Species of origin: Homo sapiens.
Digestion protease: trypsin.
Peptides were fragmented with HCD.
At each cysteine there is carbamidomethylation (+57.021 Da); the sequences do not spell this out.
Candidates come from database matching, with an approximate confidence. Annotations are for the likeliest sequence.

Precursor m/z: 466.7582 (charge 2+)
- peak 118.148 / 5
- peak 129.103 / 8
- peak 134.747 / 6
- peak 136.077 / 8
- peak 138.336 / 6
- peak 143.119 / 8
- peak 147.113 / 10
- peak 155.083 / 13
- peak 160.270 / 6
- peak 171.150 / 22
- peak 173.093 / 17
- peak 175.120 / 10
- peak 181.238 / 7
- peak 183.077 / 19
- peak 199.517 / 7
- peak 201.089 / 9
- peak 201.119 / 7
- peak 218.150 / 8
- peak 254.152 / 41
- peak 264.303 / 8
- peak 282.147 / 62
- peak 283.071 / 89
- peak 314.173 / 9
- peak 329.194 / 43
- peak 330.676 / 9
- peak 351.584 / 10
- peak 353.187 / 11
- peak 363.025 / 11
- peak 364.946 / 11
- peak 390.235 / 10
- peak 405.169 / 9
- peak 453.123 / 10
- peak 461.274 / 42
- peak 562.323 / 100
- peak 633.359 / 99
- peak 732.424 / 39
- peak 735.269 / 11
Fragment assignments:
147.113	y_1
218.150	y_2
390.235	y_4
461.274	y_5
562.323	y_6
633.359	y_7
732.424	y_8
201.089	b_2
129.103	y_1-H2O
183.077	b_2-H2O
282.147	b_3-H2O
353.187	b_4-H2O
173.093	a_2
Suggested sequence: EAVATATAAK
Match probability: 0.99
Elemental formula: C39H69N11O15 | Monoisotopic mass: 931.4975 Da | Share of listed intensity explained: 54% | Species: Homo sapiens | Observed mass: 931.502 Da | Order not shown by the fragments: E1-A2, T7-A8